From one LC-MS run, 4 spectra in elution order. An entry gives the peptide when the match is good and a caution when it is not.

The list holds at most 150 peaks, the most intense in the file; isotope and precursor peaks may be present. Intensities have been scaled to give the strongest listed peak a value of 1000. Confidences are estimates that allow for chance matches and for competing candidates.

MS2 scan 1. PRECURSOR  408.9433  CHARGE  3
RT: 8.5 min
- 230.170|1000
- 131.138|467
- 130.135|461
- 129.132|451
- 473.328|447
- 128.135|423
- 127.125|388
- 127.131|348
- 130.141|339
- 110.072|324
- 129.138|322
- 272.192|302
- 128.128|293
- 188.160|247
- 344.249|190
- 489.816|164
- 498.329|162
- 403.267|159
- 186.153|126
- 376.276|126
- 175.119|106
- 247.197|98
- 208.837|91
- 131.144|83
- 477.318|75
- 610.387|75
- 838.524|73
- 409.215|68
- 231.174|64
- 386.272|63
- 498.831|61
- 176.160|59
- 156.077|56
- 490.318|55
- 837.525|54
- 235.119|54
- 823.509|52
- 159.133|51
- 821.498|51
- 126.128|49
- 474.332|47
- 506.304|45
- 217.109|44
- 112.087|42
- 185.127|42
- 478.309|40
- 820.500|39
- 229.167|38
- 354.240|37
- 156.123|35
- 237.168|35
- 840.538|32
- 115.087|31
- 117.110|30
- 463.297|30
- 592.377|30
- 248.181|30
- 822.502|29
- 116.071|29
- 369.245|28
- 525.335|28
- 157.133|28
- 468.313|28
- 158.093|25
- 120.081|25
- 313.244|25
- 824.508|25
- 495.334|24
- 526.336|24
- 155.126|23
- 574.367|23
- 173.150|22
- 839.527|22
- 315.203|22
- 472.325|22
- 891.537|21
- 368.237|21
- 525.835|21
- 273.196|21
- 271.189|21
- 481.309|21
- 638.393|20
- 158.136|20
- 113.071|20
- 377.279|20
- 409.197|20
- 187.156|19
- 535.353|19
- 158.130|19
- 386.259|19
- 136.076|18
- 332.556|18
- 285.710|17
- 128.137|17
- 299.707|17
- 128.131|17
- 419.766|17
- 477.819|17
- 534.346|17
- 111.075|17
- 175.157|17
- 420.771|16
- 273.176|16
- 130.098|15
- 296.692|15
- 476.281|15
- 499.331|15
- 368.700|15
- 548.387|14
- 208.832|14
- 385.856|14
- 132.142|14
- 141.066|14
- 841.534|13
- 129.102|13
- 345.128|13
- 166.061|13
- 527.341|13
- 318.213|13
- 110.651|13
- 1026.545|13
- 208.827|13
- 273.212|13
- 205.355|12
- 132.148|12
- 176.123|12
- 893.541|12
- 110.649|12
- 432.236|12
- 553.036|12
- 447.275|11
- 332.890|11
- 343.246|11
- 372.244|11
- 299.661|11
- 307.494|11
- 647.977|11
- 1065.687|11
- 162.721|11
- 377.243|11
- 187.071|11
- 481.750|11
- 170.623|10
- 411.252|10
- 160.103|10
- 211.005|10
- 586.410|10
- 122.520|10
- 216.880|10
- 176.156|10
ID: no reliable match

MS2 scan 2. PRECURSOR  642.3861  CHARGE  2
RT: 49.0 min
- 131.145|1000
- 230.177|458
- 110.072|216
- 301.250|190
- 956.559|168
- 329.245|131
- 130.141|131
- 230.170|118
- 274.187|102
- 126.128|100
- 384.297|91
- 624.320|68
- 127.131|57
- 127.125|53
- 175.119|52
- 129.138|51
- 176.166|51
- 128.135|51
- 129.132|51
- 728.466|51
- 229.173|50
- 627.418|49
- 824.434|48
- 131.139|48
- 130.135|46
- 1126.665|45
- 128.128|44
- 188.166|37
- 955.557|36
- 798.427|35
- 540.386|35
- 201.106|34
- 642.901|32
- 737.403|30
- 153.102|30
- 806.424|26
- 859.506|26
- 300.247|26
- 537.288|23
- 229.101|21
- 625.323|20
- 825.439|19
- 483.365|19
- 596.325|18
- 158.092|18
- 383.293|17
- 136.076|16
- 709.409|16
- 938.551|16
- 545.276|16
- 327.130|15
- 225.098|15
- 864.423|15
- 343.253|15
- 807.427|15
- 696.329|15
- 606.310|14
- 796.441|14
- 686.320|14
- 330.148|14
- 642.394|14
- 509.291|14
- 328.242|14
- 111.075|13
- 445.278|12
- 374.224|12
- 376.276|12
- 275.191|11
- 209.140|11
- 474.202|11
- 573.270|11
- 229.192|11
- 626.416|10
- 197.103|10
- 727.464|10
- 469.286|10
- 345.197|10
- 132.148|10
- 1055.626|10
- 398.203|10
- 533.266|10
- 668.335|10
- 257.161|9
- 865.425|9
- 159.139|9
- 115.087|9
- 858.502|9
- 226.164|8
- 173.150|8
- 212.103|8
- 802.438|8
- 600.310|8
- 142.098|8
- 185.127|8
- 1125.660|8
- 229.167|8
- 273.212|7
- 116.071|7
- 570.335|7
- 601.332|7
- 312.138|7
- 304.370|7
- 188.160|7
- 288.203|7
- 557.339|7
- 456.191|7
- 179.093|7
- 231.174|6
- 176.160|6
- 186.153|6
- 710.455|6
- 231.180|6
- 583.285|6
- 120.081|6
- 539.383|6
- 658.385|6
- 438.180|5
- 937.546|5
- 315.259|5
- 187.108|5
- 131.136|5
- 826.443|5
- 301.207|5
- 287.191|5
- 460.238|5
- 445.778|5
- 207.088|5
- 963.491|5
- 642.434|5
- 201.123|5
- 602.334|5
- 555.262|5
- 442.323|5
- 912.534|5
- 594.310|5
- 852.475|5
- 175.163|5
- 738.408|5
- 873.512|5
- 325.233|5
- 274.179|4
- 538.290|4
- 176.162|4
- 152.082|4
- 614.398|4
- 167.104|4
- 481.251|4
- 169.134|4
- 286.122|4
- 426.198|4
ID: unassigned

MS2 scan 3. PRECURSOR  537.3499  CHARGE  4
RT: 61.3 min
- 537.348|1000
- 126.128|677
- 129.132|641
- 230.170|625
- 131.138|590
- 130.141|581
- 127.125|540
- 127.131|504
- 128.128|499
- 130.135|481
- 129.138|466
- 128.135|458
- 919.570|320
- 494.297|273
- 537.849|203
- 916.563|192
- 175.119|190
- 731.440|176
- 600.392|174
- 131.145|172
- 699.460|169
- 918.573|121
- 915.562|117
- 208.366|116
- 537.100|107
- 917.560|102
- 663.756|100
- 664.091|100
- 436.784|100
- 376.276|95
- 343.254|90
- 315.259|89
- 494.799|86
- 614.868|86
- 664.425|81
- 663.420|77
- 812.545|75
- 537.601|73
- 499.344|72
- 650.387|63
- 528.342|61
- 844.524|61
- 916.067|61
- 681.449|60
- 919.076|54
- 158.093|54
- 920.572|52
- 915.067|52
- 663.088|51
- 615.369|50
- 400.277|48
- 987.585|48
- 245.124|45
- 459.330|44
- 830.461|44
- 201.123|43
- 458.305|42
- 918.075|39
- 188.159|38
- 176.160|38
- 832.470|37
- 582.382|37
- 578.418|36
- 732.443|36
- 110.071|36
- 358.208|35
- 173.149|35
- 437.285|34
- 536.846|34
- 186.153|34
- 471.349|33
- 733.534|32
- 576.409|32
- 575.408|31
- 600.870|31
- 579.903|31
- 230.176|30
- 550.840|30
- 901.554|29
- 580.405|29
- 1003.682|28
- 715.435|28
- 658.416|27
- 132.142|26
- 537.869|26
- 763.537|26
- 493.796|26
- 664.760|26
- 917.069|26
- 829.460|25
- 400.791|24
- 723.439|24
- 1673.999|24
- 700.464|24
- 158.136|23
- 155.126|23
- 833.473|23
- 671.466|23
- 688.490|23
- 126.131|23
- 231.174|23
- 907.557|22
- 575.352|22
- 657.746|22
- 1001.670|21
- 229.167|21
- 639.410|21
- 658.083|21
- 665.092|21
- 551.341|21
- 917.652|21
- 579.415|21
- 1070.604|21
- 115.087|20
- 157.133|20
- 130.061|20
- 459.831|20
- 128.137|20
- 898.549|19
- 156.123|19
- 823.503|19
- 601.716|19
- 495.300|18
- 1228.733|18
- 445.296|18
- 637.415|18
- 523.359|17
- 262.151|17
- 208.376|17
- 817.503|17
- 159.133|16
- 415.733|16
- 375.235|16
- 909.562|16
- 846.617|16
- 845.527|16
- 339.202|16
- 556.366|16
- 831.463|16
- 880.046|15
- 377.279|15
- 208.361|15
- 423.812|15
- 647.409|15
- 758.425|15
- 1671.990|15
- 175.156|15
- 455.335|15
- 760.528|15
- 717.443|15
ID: unassigned
Some peaks fit a peptide that may have been co-isolated: [+229.1629]-IGVTVLSR [z=2] - 175.119 y1 | 262.151 y2 | 375.235 y3 | 400.277 b2 | 499.344 b3 | 575.352 y5 | 600.392 b4 | 699.460 b5 | 731.440 y7 | 812.545 b6

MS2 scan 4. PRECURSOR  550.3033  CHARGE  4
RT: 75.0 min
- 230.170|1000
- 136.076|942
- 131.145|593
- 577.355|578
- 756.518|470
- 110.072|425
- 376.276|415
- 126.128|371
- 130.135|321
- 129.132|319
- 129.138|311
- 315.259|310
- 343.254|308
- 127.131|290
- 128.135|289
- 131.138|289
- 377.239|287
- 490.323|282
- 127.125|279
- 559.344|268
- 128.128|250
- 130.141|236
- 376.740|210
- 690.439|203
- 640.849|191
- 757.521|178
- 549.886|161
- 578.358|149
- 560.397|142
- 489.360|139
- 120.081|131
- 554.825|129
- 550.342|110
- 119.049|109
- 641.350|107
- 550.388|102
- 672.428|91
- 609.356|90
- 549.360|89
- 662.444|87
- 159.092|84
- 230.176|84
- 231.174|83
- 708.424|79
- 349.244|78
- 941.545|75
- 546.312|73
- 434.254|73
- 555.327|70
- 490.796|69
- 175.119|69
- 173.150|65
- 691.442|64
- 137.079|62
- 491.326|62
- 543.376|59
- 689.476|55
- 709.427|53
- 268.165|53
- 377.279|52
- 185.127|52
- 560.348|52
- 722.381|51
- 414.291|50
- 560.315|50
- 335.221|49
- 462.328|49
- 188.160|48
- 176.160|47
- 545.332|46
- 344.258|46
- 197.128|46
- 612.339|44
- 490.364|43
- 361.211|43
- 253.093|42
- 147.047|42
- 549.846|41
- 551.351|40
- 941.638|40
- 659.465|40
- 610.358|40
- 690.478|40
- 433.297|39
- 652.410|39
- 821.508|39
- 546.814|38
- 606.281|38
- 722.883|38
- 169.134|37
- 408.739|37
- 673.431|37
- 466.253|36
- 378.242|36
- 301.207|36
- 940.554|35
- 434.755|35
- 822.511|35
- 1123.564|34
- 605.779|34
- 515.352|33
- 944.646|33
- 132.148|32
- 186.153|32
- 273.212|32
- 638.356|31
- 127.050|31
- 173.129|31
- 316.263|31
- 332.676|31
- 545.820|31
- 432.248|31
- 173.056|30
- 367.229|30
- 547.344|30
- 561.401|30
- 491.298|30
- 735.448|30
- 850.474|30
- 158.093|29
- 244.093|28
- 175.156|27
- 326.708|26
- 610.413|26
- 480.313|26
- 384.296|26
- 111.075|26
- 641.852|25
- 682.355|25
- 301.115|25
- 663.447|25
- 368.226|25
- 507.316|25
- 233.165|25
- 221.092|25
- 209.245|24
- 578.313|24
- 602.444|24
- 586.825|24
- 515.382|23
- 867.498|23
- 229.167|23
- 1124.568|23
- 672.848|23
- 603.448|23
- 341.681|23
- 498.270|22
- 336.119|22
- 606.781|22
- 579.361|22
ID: no peptide assigned

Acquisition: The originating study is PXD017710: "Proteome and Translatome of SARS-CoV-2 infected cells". The sample was prepared from Homo sapiens. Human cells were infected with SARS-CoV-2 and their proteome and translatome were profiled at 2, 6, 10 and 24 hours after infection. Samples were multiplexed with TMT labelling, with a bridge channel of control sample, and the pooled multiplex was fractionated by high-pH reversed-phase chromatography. Methanol/chloroform precipitation, urea lysis, LysC/trypsin digestion, C18 SepPak desalting, TMT labelling, pooling, high-pH reversed-phase fractionation (8 fractions); Q Exactive HF. Recorded for this sample: run type: fraction series; material: cells; fraction: 7. The peptides result from digestion with trypsin. The spectra come from Q Exactive HF, and fragmentation was by HCD.